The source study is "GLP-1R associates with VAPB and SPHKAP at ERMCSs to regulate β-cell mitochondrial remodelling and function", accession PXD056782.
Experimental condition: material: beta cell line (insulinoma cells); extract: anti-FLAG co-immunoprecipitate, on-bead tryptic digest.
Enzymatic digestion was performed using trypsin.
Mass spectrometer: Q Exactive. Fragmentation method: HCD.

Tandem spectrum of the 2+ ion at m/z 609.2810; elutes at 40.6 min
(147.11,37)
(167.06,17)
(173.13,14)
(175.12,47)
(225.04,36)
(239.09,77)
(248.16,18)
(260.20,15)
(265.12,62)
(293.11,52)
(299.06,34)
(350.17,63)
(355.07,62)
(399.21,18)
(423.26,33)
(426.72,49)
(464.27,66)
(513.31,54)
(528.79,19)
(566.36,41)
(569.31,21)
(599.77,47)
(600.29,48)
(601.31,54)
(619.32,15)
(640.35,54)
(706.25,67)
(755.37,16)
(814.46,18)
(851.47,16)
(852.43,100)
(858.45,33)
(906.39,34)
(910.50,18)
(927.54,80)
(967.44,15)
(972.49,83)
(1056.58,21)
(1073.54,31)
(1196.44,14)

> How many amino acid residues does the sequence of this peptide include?
11 residues long.

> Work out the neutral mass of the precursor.
1216.547 Da, from (m/z − 1.00728) × 2.

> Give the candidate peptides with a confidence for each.
YSDPDAGLSHR (99%)

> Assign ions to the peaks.
852.43,y8
706.25,b7
640.35,y6
426.72,y8++
600.29,precursor-H2O++
175.12,y1
906.39,b9
569.31,y5
399.21,y3
755.37,y7
967.44,y9

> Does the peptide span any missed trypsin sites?
None present.

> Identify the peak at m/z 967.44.
m/z 967.44 = y9; the last 9 residues (DPDAGLSHR), charge 1+.